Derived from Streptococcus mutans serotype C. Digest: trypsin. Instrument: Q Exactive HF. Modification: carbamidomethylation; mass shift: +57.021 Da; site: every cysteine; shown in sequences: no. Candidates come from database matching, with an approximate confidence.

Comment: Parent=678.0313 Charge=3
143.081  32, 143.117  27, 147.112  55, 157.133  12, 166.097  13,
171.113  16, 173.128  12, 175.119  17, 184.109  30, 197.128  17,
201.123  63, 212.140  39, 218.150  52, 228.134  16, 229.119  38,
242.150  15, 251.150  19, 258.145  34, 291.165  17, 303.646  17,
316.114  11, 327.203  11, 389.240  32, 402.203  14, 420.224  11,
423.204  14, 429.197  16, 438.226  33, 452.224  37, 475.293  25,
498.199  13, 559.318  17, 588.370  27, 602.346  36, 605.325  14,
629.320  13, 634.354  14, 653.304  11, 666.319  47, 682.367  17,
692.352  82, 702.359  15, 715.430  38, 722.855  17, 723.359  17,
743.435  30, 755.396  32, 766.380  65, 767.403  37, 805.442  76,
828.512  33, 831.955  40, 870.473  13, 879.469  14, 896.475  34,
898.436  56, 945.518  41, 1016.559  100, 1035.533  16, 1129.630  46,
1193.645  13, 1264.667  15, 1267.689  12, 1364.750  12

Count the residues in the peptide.
The peptide is 18 residues long.

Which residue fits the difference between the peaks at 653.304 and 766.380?
They sit 113.076 apart, and that matches leucine or isoleucine (L/I) (residue mass 113.084).

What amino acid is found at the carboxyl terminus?
It is lysine (K).

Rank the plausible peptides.
M(+15.99)KFTELHLAEDILSAVAK
Estimated confidence: very high
Alternatives: -

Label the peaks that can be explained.
147.112 y1 | 201.123 y2-17 | 212.140 b2-64 | 218.150 y2 | 242.150 internal AVA | 258.145 internal SAV | 316.114 internal AED | 423.204 b3 | 429.197 internal LAED | 452.224 b7(2+) | 475.293 y5 | 588.370 y6 | 653.304 b5 | 666.319 b11(2+) | 722.855 b12(2+) | 723.359 b12(2+) isotope | 766.380 b6 | 805.442 y15(2+) | 870.473 y16-17(2+) | 945.518 y9 | 1016.559 y10 | 1129.630 y11

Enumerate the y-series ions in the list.
y1, y2, y5, y6, y9, y10, y11 and y15.

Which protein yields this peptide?
DEAD-box ATP-dependent RNA helicase CshA (cshA, A0AAX1K0W5), residues 1 to 18 (shared; other genes: 1).

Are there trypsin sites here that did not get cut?
1, namely after K2.